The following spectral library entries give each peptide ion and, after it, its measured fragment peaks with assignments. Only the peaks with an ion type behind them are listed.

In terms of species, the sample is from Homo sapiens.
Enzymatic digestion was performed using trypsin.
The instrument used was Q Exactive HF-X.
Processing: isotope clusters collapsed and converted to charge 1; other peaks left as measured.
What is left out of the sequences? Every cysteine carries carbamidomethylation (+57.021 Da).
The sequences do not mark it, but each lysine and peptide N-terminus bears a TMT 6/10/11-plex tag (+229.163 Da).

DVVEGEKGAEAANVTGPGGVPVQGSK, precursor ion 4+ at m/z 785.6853
101.071 2 imm(Q)
155.081 7 GP internal
169.134 15 VP-CO internal
197.128 8 VP internal
212.103 12 GPG internal
230.170 11 cleaved tag
269.125 4 GPGG internal
311.171 4 PGGV internal
325.187 5 PVQ internal
345.197 5 b1
376.276 8 y1
444.266 4 b2
463.308 5 y2
469.241 2 PVQGS internal
520.330 25 y3
543.334 4 b3
630.378 7 y4-H2O
631.361 6 y4-NH3
648.388 28 y4
747.456 5 y5
826.496 2 y6-H2O
844.509 100 y6
858.439 2 b6
1154.675 3 y10
1215.699 8 b7
1272.720 5 b8
1343.754 14 b9
1444.808 2 a10
1472.801 28 b10
1543.838 23 b11
1614.875 24 b12
1700.923 6 a13
1728.917 81 b13
1799.988 9 a14
1827.986 43 b14
1911.025 13 b15-H2O
1929.034 22 b15
1968.042 14 b16-H2O
1986.056 24 b16
2123.116 4 b18-NH3
2140.133 5 b18
2169.153 2 a19
2197.151 10 b19
2296.216 2 b20
Estimated probability: 99%